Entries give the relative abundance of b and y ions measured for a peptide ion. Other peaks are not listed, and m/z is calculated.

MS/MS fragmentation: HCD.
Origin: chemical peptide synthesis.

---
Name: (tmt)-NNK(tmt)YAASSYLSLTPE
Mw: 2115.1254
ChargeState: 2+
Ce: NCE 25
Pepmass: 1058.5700
mz: [245.113,346.161,647.861,729.393,785.935,829.451,829.946,885.993,936.517,1120.651]
ab: [260,100,20,60,180,220,230,240,999,10]
ann: ["y2+","y3+","b8++","b9++","b10++","b11++","y13++","b12++","b13++","b6+"]

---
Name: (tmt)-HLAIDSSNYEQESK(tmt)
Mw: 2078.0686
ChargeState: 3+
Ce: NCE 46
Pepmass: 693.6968
mz: [184.118,232.158,240.660,276.179,332.721,367.229,376.276,390.234,433.750,463.308,480.313,551.350,592.350,664.434,720.409,779.461,849.452,866.493,953.525,1067.568]
ab: [20,10,180,240,40,999,350,230,30,529,669,939,230,170,100,260,70,30,10,60]
ann: ["b1++","y2++","b2++","b3++","b4++","b1+","y1+","b5++","b6++","y2+","b2+","b3+","y3+","b4+","y4+","b5+","y5+","b6+","b7+","b8+"]

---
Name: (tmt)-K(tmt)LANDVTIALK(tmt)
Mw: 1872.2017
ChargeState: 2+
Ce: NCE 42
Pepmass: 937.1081
mz: [376.276,489.360,500.813,550.347,560.397,587.428,600.871,673.481,700.512,771.549,774.529,873.597,885.592,1000.619,1099.688,1200.735]
ab: [999,380,589,190,320,909,260,110,210,150,100,140,180,879,140,130]
ann: ["y1+","y2+","b5++","b6++","y3+","b1+","b7++","y4+","b2+","b3+","y5+","y6+","b4+","b5+","b6+","b7+"]

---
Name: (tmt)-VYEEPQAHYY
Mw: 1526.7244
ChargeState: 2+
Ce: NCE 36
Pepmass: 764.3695
mz: [182.081,329.239,345.145,482.203,492.302,553.241,592.301,621.345,750.387,778.352,847.440,975.498,1046.536]
ab: [20,140,40,70,120,10,30,300,999,30,90,420,390]
ann: ["y1+","b1+","y2+","y3+","b2+","y4+","b8++","b3+","b4+","y6+","b5+","b6+","b7+"]

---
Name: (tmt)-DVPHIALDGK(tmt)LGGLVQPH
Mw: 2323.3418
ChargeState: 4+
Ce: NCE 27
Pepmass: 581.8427
mz: [156.077,253.130,339.692,345.197,396.234,431.753,444.266,488.295,502.301,539.996,541.318,545.808,559.003,578.010,615.705,617.877,648.728,660.725,675.391,678.377,691.414,707.383,731.933,767.451,823.993,972.588]
ab: [83,541,999,83,416,500,166,125,83,125,125,208,83,166,291,208,250,42,250,250,375,42,291,708,208,42]
ann: ["y1+","y2+","b4++","b1+","b5++","b6++","b2+","b7++","b10+++","b11+++","b3+","b8++","b12+++","b13+++","b14+++","y10++","b15+++","y17+++","y11++","b4+","b16+++","y7+","y12++","y13++","y14++","b15++"]

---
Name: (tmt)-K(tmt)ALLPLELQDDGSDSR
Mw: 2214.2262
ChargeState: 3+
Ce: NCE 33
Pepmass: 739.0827
mz: [175.119,262.151,294.218,329.736,377.178,386.278,442.820,464.210,491.347,521.231,547.889,587.428,612.410,636.258,658.465,666.307,668.952,722.849,732.981,751.285,771.549,790.495,848.008,876.519,879.344,884.633,977.549,992.428,1021.065,1094.770,1121.471,1223.813,1234.555,1331.607,1336.897,1444.691]
ab: [40,599,40,130,10,739,999,10,100,300,210,40,509,180,50,90,150,10,60,150,170,70,70,20,130,260,80,130,10,20,80,30,40,170,10,20]
ann: ["y1+","y2+","b1++","b2++","y3+","b3++","b4++","y4+","b5++","y5+","b6++","b1+","b7++","y6+","b2+","y12++","b8++","y13++","b9++","y7+","b3+","b10++","b11++","b12++","y8+","b4+","b14++","y9+","b15++","b6+","y10+","b7+","y11+","y12+","b8+","y13+"]